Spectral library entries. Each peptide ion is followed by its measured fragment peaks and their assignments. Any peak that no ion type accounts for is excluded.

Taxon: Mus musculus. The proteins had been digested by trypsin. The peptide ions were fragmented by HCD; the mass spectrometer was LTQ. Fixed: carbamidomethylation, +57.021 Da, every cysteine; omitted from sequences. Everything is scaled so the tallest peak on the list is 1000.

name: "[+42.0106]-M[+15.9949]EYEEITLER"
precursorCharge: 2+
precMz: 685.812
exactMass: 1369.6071
mz_array: [136.076, 162.058, 175.119, 190.053, 215.139, 255.097, 259.092, 265.118, 275.102, 293.112, 304.161, 319.095, 404.145, 417.245, 422.156, 454.164, 482.159, 518.293, 631.376, 653.811, 760.419, 871.452, 889.462, 1052.525, 1163.558, 1181.568]
intensity_array: [175, 87, 259, 1000, 48, 155, 92, 144, 63, 85, 122, 331, 69, 122, 92, 59, 77, 440, 340, 50, 444, 93, 596, 404, 189, 636]
label: ["imm Y", "a1", "y1", "b1", "internal IT", "b2-CH4SO", "internal EE", "internal EY-CO", "internal EY-H2O", "internal EY", "y2", "b2", "internal EYE-H2O", "y3", "internal EYE", "a3", "b3", "y4", "y5", "prec-CH4SO++", "y6", "y7-H2O", "y7", "y8", "y9-H2O", "y9"]
Est. probability: 0.99

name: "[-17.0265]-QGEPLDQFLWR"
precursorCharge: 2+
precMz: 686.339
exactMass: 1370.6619
mz_array: [158.092, 169.061, 175.119, 183.149, 211.144, 227.102, 244.093, 298.103, 326.171, 344.171, 361.198, 377.145, 391.161, 395.156, 454.229, 474.282, 480.245, 508.240, 528.785, 537.790, 601.298, 621.350, 623.267, 714.378, 732.382, 749.408, 846.426, 847.410, 864.435, 898.393, 977.520, 1074.573]
intensity_array: [24, 29, 313, 367, 120, 174, 37, 33, 372, 69, 421, 46, 42, 325, 124, 230, 76, 67, 27, 255, 50, 328, 40, 24, 107, 466, 27, 74, 1000, 80, 304, 176]
label: ["y1-NH3", "b2", "y1", "internal PL-CO", "internal PL", "internal EP", "internal DQ", "b3", "internal PLD", "y2-NH3", "y2", "b4-H2O", "internal DQF", "b4", "internal PLDQ", "y3", "a5", "b5", "y8-H2O++", "y8++", "internal PLDQF", "y4", "b6", "internal PLDQFL", "y5-NH3", "y5", "y6-H2O", "y6-NH3", "y6", "b8", "y7", "y8"]
Est. probability: 0.99

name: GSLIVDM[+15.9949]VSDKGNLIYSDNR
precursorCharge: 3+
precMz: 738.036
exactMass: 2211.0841
mz_array: [136.076, 175.119, 199.180, 227.175, 240.134, 258.144, 263.069, 272.135, 289.161, 343.233, 362.137, 371.228, 404.188, 491.220, 590.308, 654.283, 691.337, 767.367, 814.388, 839.904, 871.903, 880.450, 889.438, 912.927, 921.437, 994.491, 1051.516, 1179.611, 1294.638, 1332.644, 1381.670]
intensity_array: [113, 109, 243, 102, 846, 358, 122, 88, 688, 154, 167, 201, 75, 272, 69, 1000, 77, 495, 93, 142, 177, 129, 203, 61, 195, 88, 283, 108, 68, 99, 154]
label: ["imm Y", "y1", "internal LI-CO", "internal LI", "b3-H2O", "b3", "internal DM[+15.9949]", "y2-NH3", "y2", "a4", "internal VDM[+15.9949]", "b4", "y3", "y4", "y10++", "y5", "y12++", "y6", "y14++", "y15-CH4SO++", "y15++", "y7", "y16-CH4SO++", "y16-NH3++", "y16++", "y8", "y9", "y10", "y11", "b13", "y12"]
Est. probability: 0.99

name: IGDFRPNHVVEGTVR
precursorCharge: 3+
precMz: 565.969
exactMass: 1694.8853
mz_array: [159.076, 171.113, 175.119, 257.160, 415.229, 432.256, 460.723, 469.235, 515.274, 518.769, 543.289, 554.301, 561.299, 589.309, 652.331, 660.367, 697.368, 705.883, 759.434, 763.396, 783.394, 791.907, 800.404, 909.470, 920.436, 937.463, 1107.587]
intensity_array: [47, 54, 174, 41, 39, 302, 46, 495, 43, 94, 52, 36, 399, 36, 71, 1000, 72, 585, 212, 124, 90, 538, 209, 73, 63, 302, 78]
label: ["internal GT", "b2", "y1", "y2-NH3", "y4-NH3", "y4", "b8-NH3++", "b8++", "internal FRPN", "b9++", "y5-H2O", "y10++", "y5", "b5", "b12-H2O++", "y6", "y12-NH3++", "y12++", "y7", "y13++", "y14-NH3++", "y14++", "b7", "a8", "b8-NH3", "b8", "y10"]
Est. probability: 0.99

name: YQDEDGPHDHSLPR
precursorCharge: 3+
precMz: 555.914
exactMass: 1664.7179
mz_array: [136.076, 175.119, 244.093, 245.077, 253.093, 255.145, 272.171, 275.102, 292.128, 385.255, 407.165, 431.220, 472.288, 479.746, 499.251, 508.257, 565.770, 609.346, 621.287, 630.292, 678.800, 687.805, 724.373, 742.829, 743.321, 751.833, 861.432, 958.485, 1015.506]
intensity_array: [1000, 48, 26, 24, 27, 65, 150, 81, 75, 52, 29, 91, 118, 114, 44, 402, 118, 284, 93, 73, 61, 360, 166, 35, 214, 33, 64, 34, 51]
label: ["imm Y", "y1", "internal QD", "internal DE", "internal HD", "y2-NH3", "y2", "b2-NH3", "b2", "y3", "internal DGPH", "y7++", "y4", "y8++", "y9-H2O++", "y9++", "y10++", "y5", "y11-H2O++", "y11++", "y12-H2O++", "y12++", "y6", "y13-H2O++", "y13-NH3++", "y13++", "y7", "y8", "y9"]
Est. probability: 0.99